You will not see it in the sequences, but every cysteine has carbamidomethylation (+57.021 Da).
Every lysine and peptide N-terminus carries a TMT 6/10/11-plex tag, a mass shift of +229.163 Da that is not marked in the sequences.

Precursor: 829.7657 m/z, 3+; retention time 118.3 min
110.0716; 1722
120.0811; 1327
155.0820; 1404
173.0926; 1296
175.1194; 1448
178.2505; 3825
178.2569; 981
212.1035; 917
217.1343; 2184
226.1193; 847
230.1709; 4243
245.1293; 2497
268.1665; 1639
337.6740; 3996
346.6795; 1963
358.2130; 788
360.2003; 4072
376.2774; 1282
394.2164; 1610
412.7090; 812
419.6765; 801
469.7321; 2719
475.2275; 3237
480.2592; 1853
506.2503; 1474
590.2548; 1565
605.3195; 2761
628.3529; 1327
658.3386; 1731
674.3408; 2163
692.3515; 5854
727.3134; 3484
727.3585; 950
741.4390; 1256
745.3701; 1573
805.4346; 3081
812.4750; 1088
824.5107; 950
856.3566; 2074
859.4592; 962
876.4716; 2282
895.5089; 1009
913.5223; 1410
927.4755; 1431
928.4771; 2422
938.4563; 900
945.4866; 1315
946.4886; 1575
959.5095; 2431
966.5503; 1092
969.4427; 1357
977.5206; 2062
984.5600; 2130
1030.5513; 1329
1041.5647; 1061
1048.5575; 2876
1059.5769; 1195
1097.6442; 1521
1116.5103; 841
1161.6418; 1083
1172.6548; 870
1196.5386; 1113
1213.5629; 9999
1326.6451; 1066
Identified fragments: 175.1194 [y1] | 360.2003 [y3] | 475.2275 [y4] | 590.2548 [y5] | 727.3134 [y6] | 856.3566 [y7] | 969.4427 [y8] | 1116.5103 [y9] | 1213.5629 [y10] | 1326.6451 [y11] | 506.2503 [b2] | 605.3195 [b3] | 692.3515 [b4] | 805.4346 [b5] | 876.4716 [b6] | 977.5206 [b7] | 1048.5575 [b8] | 1161.6418 [b9] | 419.6765 [y7-H2O 2+] | 1196.5386 [y10-NH3] | 628.3529 [b4-CH4SO] | 674.3408 [b4-H2O] | 741.4390 [b5-CH4SO] | 812.4750 [b6-CH4SO] | 913.5223 [b7-CH4SO] | 959.5095 [b7-H2O] | 984.5600 [b8-CH4SO] | 1030.5513 [b8-H2O] | 1097.6442 [b9-CH4SO] | 155.0820 [int. AT-H2O] | 173.0926 [int. AT] | 217.1343 [int. PF-CO] | 245.1293 [int. PF] | 358.2130 [int. IPF] | 110.0716 [imm(H)] | 120.0811 [imm(F)] | 230.1709 [intact tag]
Plausible peptides:
1. Q(+0.98)M(+15.99)VSIATALIPFLEHDDANR (prob. 0.99)
Mods: deamidation on Q1 and oxidation on M2 | Formula: C106[13C]4H176N27[15N]O35S | Calculated monoisotopic mass: 2486.2678 Da | From protein: DNA-directed RNA polymerase subunit beta (rpoB, B8G1V8) | Protein's organism: Desulfitobacterium hafniense | Neutral mass: 2486.275 Da | Stretches of unproven order: Q1-M2, A18-N19

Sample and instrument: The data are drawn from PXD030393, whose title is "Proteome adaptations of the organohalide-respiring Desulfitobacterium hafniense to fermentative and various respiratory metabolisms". Sample organism: Desulfitobacterium hafniense DCB-2. Experimental condition: strain: DCB-2; material: cells; extract: OFF-Gel peptide fraction; fraction: 01. Digestion was done with trypsin. Fragmentation was carried out by HCD, with Orbitrap Fusion Lumos as the instrument.